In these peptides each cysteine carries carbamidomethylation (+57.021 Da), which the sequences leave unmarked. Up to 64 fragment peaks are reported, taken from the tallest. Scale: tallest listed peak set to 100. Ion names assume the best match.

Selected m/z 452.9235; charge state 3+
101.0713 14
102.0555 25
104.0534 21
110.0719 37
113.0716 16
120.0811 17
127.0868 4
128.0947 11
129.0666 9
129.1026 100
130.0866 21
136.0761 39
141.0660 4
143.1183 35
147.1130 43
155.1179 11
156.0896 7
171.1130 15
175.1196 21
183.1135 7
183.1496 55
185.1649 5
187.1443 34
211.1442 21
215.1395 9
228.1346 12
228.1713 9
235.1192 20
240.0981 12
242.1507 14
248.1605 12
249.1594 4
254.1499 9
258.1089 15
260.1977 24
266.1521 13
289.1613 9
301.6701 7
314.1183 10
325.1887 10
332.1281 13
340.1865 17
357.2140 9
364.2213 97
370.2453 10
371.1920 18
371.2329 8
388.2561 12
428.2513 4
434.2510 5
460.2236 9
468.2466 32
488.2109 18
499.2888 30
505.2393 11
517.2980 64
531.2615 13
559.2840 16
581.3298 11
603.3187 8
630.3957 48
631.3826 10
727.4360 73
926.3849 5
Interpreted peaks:
147.11: y1 +K
260.20: y2 +L
388.26: y3 +Q
517.30: y4 +E
727.44: y6 +PI
364.22: y6++
228.17: b2 +VK
357.21: b3 +E
129.10: y1-H2O
130.09: y1-NH3
370.25: y3-H2O
371.23: y3-NH3
499.29: y4-H2O
211.14: b2-NH3
340.19: b3-NH3
314.12: internal EMA-H2O
332.13: internal EMA
371.19: internal IEQ
460.22: internal KEMA
468.25: internal PIEQ
581.33: internal PIEQL
101.07: Q immonium
102.06: E immonium
104.05: M immonium
Assignment: VKEMAAPIEQLK
Estimated probability: 99%
Modifications: none
Elemental formula: C60H105N15O18S
Error: +0.3 ppm
Intensity explained: 53%
Protein: 5'-Nucleotidase domain protein (Pden_2882, A1B622)
Position in protein: 320-331
Taxon: Paracoccus denitrificans
Precursor neutral mass: 1355.749 Da
Stretches of unproven order: V1-K2, M4-A6, P7-I8

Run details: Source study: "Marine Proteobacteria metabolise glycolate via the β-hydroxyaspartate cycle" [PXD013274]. In terms of species, the sample is from Paracoccus denitrificans PD1222. Enzyme: trypsin. The instrument in this experiment was Q Exactive.